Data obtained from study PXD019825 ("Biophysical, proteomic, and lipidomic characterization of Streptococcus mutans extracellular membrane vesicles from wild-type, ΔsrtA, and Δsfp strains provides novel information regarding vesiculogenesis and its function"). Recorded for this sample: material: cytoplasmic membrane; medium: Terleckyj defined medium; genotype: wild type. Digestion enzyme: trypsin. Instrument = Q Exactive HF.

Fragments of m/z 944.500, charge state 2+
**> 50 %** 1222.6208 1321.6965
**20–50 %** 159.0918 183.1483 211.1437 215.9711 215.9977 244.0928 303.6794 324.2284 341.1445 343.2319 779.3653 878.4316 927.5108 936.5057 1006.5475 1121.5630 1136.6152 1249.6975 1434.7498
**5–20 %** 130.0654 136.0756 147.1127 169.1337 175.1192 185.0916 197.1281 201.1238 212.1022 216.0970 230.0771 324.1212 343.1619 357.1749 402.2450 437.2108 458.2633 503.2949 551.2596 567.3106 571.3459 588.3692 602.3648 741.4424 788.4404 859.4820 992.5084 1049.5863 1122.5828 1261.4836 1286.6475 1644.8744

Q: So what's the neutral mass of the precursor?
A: It comes to 1886.985 Da, via (m/z − 1.00728) × 2.

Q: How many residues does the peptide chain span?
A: Residues: 16.

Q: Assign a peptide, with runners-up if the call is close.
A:
1. NEPLLVTDFAWVTNIR	0.99

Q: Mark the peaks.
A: 175.1192 is y1, 402.2450 is y3, 503.2949 is y4, 602.3648 is y5, 788.4404 is y6, 859.4820 is y7, 1006.5475 is y8, 1121.5630 is y9, 1222.6208 is y10, 1321.6965 is y11, 1434.7498 is y12, 244.0928 is b2, 341.1445 is b3, 567.3106 is b5, 1286.6475 is b11, 324.1212 is b3-NH3, 437.2108 is b4-NH3, 216.0970 is a2, 183.1483 is internal PL-CO, 201.1238 is internal VT, 211.1437 is internal PL, 324.2284 is internal PLL, 159.0918 is Imm-W

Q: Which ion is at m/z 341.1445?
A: m/z 341.1445 is labelled b3, which refers to the first 3 residues (NEP), charge 1+.

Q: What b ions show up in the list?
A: b2, b3, b5 and b11.

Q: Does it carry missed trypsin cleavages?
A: No, none.